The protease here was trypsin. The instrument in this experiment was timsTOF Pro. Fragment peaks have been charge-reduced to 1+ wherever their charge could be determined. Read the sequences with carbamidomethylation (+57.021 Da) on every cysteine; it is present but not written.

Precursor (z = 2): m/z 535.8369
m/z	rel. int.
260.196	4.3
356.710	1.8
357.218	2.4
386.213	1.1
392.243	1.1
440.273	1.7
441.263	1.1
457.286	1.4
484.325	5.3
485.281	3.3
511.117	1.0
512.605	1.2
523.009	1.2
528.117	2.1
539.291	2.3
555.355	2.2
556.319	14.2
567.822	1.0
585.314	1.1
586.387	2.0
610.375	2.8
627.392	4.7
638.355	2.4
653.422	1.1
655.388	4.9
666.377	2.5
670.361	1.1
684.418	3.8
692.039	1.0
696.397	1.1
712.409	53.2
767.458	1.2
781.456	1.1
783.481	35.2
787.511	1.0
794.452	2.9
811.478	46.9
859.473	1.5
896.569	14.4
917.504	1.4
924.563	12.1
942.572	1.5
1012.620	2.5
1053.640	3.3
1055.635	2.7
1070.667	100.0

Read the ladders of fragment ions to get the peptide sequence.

For precursor m/z 535.8369 and charge 2+: neutral mass 1069.659 Da.

b series read N-terminus first; origin at a proton (1.007):
b? 386.213: +385.206 = a stretch that the mass alone does not identify
b? 485.281: +99.068 = V
b? 556.319: +71.038 = A
b? 655.388: +99.069 = V
b? 712.409: +57.021 = G
b? 811.478: +99.069 = V
b? 924.563: +113.085 = L/I
Delta mass, final b ion to full peptide (MH+ minus water): 128.09 = K

Combined: <385.206>VAVGVLK. These steps give only the mass of each gap. Mass does not tell L from I, so L stands for either.

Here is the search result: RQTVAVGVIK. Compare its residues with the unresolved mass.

- RQT: calculated 385.207, observed 385.206
Whole peptide: calculated 1069.661 Da, measured 1069.659.

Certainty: firm, 99%
Labelled peaks: y2 at 260.20 | b7++ at 356.71 | b3 at 386.21 | a4 at 457.29 | b4 at 485.28 | b5-NH3 at 539.29 | b5 at 556.32 | y6 at 586.39 | a6 at 627.39 | b6-NH3 at 638.36 | b6 at 655.39 | a7 at 684.42 | b7 at 712.41 | a8 at 783.48 | b8-NH3 at 794.45 | b8 at 811.48 | a9 at 896.57 | b9 at 924.56 | parent at 1070.67